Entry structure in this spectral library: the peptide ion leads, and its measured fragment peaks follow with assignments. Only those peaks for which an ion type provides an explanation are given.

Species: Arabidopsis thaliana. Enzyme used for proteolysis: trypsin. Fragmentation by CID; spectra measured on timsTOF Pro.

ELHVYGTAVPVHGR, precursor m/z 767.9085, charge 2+
362.185 0.050 <b3-H2O>
380.198 0.248 <b3>
461.260 0.044 <b4-H2O>
479.273 0.300 <b4>
565.339 0.166 <y5>
637.845 0.018 <y12-H2O^2>
642.336 0.163 <b5>
664.402 0.060 <y6>
699.355 0.040 <b6>
703.398 0.087 <y13^2>
836.478 0.037 <y8>
893.501 0.223 <y9>
970.529 0.043 <b9>
1056.577 0.202 <y10>
1155.652 0.043 <y11>
1292.708 0.312 <y12>
1534.831 1.000 <parent>
Assignment confidence: confident